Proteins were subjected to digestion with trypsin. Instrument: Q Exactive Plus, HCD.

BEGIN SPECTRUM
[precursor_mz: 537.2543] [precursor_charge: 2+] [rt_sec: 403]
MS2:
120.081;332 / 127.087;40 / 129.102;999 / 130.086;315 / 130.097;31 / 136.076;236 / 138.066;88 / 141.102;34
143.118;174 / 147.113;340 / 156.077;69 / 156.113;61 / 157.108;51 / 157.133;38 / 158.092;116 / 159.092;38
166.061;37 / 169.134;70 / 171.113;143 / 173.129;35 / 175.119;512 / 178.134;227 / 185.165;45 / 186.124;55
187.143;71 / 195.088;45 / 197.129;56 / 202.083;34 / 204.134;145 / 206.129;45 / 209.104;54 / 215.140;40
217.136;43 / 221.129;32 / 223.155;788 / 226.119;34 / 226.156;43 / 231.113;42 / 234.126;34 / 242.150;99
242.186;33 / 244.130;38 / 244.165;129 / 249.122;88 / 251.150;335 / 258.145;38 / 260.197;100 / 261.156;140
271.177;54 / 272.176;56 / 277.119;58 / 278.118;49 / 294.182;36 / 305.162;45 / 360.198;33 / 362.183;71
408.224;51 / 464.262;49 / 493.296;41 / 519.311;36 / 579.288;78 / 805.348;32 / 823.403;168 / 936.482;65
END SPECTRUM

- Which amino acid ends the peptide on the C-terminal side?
  Lysine (K).

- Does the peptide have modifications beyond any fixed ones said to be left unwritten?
  No, nothing to report.

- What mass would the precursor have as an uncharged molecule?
  In daltons, 1072.494, from (m/z − 1.00728) × 2.

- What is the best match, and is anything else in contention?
  1. HIEDGNFGGK [99%]

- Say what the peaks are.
  imm. F	120.081
y1-H2O	129.102
y1-NH3	130.086
y1	147.113
y2-H2O	186.124
y2	204.134
a2	223.155
y3-NH3	244.130
b2	251.150
y3	261.156
b3-H2O	362.183
y4	408.224
y6	579.288
y8-H2O	805.348

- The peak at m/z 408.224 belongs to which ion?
  mz=408.224; ion=y4; description=the last 4 residues (FGGK), charge 1+

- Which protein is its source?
  K(+)-insensitive pyrophosphate-energized proton pump (hppA, A0A6A7RSJ2, Candidatus Accumulibacter), residues 628 to 637.

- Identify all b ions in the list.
  b2.

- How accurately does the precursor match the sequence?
  Expected m/z 537.2542; deviation +0.3 ppm.